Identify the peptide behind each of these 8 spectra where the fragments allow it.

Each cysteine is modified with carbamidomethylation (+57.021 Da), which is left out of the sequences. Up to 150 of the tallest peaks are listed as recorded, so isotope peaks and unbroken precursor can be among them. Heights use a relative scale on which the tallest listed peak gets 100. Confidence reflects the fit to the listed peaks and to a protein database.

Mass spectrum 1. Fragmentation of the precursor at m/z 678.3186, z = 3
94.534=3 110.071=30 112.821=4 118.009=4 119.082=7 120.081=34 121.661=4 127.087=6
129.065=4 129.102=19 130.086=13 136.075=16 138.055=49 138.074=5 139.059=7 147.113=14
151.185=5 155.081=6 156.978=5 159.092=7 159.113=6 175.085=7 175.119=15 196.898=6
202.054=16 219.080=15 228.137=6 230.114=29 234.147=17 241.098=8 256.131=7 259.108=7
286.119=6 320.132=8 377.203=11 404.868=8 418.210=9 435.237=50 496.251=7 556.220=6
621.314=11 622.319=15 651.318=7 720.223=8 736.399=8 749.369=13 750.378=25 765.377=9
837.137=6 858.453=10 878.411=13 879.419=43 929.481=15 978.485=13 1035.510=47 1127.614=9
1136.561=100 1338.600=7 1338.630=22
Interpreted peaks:
y1 +K	147.11
y7^2	418.21
y9 +SL	1035.51
y10 +T	1136.56
b15^2	878.41
y1-H2O	129.10
y1-NH3	130.09
b2-NH3^2	138.07
immonium Y	136.08
immonium W	159.09
Top candidate: KYWDNGMTSLGSVCREK at M+2
Confidence: less likely, 30%
Also possible: KYWDN(deam)GMTSLGSVCREK at M+1 (less likely, 25%); anything else (about even, 45%)
Neutral mass: 2031.934 Da (M+2 peak)

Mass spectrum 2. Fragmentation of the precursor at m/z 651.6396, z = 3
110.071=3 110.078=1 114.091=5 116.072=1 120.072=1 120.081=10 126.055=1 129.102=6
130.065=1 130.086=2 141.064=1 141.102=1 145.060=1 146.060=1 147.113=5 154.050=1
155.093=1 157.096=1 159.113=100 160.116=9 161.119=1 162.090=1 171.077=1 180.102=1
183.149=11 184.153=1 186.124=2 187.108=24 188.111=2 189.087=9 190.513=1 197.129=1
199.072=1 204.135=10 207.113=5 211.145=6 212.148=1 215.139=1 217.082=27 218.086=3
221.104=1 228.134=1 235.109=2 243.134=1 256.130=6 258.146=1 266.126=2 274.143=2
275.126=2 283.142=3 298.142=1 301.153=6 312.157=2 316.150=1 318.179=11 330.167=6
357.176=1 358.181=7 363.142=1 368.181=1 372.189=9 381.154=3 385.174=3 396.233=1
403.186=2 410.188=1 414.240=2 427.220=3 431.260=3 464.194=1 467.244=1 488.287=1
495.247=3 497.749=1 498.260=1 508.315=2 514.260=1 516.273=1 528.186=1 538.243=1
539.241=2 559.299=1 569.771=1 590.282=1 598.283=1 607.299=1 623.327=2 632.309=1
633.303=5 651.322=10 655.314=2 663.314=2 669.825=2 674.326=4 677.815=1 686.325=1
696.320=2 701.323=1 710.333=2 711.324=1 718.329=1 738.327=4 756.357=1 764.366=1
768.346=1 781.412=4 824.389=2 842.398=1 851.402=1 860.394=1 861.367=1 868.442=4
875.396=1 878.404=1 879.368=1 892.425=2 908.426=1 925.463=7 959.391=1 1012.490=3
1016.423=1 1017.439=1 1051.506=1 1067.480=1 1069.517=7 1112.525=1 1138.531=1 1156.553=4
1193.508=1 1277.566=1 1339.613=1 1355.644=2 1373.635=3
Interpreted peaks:
y1 +K	147.11
y2 +G	204.14
b2 +ES	217.08
b3 +V	316.15
b7	860.39
y1-H2O	129.10
y1-NH3	130.09
y2-H2O	186.12
y2-NH3	187.11
y9-NH3^2	538.24
b2-H2O	199.07
b3-H2O	298.14
a2	189.09
y2-NH3 iso1	188.11
b2 iso1	218.09
Top candidate: ESVMERQRQEEVSCGK at M+1
Confidence: more likely than not, 75%
Also possible: anything else (less likely, 25%)
Neutral mass: 1951.897 Da (M+1 peak)

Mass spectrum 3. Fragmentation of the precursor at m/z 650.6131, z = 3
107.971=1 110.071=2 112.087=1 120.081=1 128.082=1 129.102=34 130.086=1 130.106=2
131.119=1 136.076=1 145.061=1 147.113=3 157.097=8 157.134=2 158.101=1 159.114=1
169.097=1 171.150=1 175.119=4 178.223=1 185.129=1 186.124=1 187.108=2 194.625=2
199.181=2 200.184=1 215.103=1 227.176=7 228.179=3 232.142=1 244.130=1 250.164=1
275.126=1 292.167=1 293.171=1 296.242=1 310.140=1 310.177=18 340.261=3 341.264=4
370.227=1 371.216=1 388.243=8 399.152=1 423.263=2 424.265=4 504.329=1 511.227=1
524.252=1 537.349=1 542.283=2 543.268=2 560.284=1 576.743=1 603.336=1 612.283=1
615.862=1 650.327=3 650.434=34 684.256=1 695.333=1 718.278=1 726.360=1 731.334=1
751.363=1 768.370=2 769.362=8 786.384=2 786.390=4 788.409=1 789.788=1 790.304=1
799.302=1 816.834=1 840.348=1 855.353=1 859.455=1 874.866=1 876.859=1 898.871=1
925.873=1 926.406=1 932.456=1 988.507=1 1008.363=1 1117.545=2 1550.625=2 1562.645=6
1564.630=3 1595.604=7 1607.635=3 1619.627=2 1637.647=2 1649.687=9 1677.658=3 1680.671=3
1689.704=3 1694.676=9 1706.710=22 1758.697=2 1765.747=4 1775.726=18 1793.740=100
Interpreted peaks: none
Top candidate: none found
Neutral mass: 1948.817 Da

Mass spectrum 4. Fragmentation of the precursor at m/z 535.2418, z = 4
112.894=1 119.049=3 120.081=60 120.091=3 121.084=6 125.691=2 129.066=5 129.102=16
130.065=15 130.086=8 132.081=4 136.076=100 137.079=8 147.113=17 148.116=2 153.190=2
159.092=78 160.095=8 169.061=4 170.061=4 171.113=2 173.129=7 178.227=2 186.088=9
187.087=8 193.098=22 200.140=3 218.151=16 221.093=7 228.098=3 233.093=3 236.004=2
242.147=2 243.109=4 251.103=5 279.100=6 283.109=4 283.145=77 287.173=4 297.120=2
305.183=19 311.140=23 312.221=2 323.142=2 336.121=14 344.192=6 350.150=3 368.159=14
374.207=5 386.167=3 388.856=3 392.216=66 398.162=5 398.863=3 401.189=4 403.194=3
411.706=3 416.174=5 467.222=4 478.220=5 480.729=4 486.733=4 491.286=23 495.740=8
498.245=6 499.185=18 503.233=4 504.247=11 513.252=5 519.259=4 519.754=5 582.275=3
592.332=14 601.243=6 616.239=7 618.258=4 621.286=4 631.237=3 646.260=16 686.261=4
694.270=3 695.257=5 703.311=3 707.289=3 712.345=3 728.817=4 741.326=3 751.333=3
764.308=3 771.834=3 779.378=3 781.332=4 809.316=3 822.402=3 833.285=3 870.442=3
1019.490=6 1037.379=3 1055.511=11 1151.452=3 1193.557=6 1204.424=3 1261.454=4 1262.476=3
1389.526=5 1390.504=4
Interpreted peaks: none
Top candidate: unidentified
Neutral mass: 2136.938 Da

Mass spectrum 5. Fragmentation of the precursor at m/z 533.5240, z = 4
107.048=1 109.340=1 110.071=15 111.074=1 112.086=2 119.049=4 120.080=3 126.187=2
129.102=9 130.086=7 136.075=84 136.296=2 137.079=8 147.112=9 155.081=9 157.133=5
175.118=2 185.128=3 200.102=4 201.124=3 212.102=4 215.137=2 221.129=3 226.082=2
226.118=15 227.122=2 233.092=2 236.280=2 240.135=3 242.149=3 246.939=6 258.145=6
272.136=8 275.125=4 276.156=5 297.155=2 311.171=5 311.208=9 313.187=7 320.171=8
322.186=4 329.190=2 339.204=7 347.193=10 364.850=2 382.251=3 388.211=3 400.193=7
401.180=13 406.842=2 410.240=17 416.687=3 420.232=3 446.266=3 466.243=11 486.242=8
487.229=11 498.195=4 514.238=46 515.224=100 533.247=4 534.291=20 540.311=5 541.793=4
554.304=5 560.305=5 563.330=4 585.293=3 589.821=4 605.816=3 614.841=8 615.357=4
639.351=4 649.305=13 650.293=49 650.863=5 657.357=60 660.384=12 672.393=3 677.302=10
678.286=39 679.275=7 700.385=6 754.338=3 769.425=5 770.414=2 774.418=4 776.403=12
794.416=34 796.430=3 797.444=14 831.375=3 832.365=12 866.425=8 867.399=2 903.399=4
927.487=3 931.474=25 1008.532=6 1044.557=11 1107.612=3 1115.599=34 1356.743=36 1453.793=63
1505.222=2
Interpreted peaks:
y1 +K	147.11
y2 +E	276.16
y3 +A	347.19
y4 +V	446.27
y5 +N	560.31
y6 +P	657.36
y7 +H	794.42
y8 +H	931.47
y8^2	466.24
y9 +I	1044.56
y10 +A	1115.60
y11^2 +I	614.84
y13 +GA	1356.74
y14 +P	1453.79
b2 +RD	272.14
b3 +Q(deam)	401.18
b4 +N	515.22
b5 +Y	678.29
b7 +PG	832.37
b7^2	416.69
b8 +A	903.40
y1-H2O	129.10
y1-NH3	130.09
y2-H2O	258.15
y6-H2O	639.35
y7-H2O	776.40
b4-NH3	498.20
a4	487.23
a5	650.29
internal-PG	155.08
internal-AI-CO	157.13
internal-AI	185.13
internal-PN	212.10
internal-PGA	226.12
internal-GAI	242.15
internal-HH	275.13
internal-PNV	311.17
internal-GAIA	313.19
internal-AIH	322.19
internal-PGAI	339.20
internal-IHH	388.21
internal-PGAIA	410.24
immonium H	110.07
immonium R-NH3	112.09
immonium Y	136.08
immonium H iso1	111.07
immonium Y iso1	137.08
internal-PGA iso1	227.12
Top candidate: RDQ(deam)NYPGAIAIHHPNVAEK
Confidence: about even, 60%
Also possible: RDQN(deam)YPGAIAIHHPNVAEK (less likely, 35%)
Source protein: Protease 1 (P15636)
Location: 342-360
Neutral mass: 2130.067 Da

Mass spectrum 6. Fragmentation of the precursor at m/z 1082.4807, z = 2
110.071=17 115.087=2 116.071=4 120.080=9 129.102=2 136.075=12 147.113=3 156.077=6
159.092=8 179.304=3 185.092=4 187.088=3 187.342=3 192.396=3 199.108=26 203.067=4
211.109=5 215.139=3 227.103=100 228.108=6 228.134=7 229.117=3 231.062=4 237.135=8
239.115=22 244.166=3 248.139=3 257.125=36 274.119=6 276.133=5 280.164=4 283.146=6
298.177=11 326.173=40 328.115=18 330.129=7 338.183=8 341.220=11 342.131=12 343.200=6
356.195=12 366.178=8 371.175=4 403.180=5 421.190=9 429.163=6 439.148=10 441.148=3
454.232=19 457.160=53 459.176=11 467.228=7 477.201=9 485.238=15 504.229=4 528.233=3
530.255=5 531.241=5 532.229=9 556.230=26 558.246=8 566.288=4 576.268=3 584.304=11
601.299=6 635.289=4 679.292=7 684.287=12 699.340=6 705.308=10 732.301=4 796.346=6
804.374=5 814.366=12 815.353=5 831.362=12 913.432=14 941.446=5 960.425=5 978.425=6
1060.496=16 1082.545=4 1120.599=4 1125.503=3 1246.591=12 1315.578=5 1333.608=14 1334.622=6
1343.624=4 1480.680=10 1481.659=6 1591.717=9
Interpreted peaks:
y2 +HT	257.13
y3 +V	356.20
y4 +E	485.24
y5 +V	584.30
y6 +D	699.34
y7 +D	814.37
y8 +V	913.43
y9 +F	1060.50
y10 +W	1246.59
y11 +S	1333.61
y12 +F	1480.68
b2 +DD	231.06
b3 +P	328.12
b4 +E	457.16
b5 +V	556.23
b6 +Q	684.29
b7 +F	831.36
y2-H2O	239.12
y3-H2O	338.18
y4-H2O	467.23
y5-H2O	566.29
y7-H2O	796.35
y13-NH3	1591.72
b4-H2O	439.15
a2	203.07
a4	429.16
a5	528.23
internal-PE-CO	199.11
internal-PE	227.10
internal-VQ	228.13
internal-VH	237.14
internal-SW	274.12
internal-PEV	326.17
internal-VDD	330.13
internal-DPE	342.13
internal-EVH	366.18
internal-FSW-H2O	403.18
internal-FSW	421.19
internal-PEVQ	454.23
internal-DDVE	459.18
internal-FVDD	477.20
internal-PEVQF	601.30
immonium H	110.07
immonium F	120.08
immonium W	159.09
internal-PE iso1	228.11
y11 iso1	1334.62
Top candidate: DDPEVQFSWFVDDVEVHT
Confidence: almost certain, 99%
Also possible: n/a
PTMs: none
Molecular formula: C98H134N22O34
Monoisotopic mass: 2162.9433 Da
Neutral mass: 2162.947 Da

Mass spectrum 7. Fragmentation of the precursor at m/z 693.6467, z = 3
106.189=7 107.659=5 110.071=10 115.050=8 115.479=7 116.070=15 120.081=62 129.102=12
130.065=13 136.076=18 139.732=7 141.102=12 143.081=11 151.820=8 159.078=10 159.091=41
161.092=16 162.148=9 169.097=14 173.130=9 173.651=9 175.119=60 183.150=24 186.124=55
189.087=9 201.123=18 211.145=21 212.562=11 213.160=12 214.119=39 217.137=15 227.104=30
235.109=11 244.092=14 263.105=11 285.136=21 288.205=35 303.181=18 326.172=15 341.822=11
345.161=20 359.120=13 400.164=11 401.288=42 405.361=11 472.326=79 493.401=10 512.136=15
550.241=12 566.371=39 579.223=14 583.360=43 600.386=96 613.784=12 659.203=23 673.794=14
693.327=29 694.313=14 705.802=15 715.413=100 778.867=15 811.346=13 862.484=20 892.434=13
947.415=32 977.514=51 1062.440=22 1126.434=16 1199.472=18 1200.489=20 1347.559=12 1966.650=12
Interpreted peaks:
y1 +R	175.12
y2 +Q	303.18
y8	1126.43
b2 +NV	214.12
b3 +M	345.16
y8-CH4SO	1062.44
a2	186.12
internal-FHD	400.16
immonium H	110.07
immonium F	120.08
immonium W	159.09
Top candidate: NVMIPIFHDMM(ox)DWEQR at M+1
Confidence: less likely, 20%
Also possible: NVMIPIFHDM(ox)MDWEQR at M+1 (less likely, 15%); anything else (more likely than not, 65%)
Neutral mass: 2077.918 Da (M+1 peak)

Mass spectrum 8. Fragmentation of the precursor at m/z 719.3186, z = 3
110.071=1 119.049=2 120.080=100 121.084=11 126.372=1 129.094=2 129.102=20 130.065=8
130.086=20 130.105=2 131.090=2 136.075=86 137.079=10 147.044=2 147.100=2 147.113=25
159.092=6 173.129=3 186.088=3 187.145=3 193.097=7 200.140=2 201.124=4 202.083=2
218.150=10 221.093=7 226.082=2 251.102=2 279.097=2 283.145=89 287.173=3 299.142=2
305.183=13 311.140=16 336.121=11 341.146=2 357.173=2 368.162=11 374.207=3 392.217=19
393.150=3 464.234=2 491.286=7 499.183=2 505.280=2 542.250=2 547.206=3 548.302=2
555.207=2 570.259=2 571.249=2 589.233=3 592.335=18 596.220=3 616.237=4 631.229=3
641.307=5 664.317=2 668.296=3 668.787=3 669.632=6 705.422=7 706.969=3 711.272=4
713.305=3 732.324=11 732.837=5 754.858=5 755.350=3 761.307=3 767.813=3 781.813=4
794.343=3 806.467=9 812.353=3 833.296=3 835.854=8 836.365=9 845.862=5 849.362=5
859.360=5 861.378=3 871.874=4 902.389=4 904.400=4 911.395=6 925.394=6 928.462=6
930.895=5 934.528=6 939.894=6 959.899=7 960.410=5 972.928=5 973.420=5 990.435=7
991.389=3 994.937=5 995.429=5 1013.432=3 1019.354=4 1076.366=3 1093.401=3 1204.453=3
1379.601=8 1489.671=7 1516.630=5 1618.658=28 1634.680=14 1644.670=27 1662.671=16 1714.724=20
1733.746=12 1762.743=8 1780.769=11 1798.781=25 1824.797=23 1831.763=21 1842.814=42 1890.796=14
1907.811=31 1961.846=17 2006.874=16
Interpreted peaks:
y15^2	1013.43
b11^2	732.32
b13^2 +EE	861.38
b14^2 +Q	925.39
b7-NH3	902.39
b14-H2O	1831.76
precursor-NH3^3	713.31
Top candidate: EEEMMIRQREMEEQMR at M+1
Confidence: less likely, 25%
Also possible: TVM(ox)SHGCENFNTRDSVTGK (less likely, 10%); anything else (more likely than not, 65%)
Neutral mass: 2154.934 Da (M+1 peak)

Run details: The specimen is from Homo sapiens. The proteins underwent trypsin digestion. Spectra from Orbitrap Fusion Lumos. Peaks come from MaxQuant's processed lists, in which most multiply charged fragments are given as 1+.